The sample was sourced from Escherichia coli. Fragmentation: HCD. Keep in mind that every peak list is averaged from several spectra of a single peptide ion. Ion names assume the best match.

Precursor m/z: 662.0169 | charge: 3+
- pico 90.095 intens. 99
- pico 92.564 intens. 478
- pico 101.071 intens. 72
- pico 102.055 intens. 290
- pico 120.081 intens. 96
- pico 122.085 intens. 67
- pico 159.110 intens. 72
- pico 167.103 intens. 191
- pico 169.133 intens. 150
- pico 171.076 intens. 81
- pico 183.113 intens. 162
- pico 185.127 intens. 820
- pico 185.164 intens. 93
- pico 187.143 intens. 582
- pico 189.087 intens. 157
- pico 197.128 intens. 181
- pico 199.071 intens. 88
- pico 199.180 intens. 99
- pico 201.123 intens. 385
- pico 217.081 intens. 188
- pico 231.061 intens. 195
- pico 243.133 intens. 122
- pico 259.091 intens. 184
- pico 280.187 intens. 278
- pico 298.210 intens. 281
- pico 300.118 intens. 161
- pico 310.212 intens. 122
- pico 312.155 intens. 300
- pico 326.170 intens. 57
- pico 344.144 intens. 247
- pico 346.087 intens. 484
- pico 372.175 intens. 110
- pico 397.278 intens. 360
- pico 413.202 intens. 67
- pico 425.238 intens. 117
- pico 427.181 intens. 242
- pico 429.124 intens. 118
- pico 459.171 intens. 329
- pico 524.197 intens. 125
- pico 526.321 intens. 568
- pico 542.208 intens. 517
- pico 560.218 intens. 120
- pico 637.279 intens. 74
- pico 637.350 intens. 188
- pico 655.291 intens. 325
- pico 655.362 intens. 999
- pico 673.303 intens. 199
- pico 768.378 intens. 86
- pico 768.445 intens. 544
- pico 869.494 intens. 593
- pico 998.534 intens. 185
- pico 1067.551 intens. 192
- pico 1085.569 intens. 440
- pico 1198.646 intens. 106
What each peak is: 185.127 is y1 +R[Label:13C(6)15N(4)], 298.210 is y2 +L, 397.278 is y3 +V, 526.321 is y4 +E, 655.362 is y5 +E, 768.445 is y6 +L, 869.494 is y7 +T, 998.534 is y8 +E, 1085.569 is y9 +S, 1198.646 is y10 +L, 344.144 is b3 +IDD, 459.171 is b4 +D, 673.303 is b6 +LT, 637.350 is y5-H2O, 1067.551 is y9-H2O, 655.291 is b6-H2O, 768.378 is b7-H2O, 201.123 is a2, 189.087 is SE-CO internal, 199.071 is SE-H2O internal, 217.081 is SE internal, 231.061 is DD internal, 243.133 is LE internal, 259.091 is EE internal, 346.087 is DDD internal, 372.175 is LEE internal, 102.055 is Imm-E
Peptide: IDDDLTLLSETLEEVLR[Label:13C(6)15N(4)] [near certain]
Mods: a heavy SILAC label on R17; Elemental formula: C79[13C]6H144N16[15N]4O33; Intensity explained: 65%; Species: Escherichia coli; Stretches of unproven order: I1-D3, L5-T6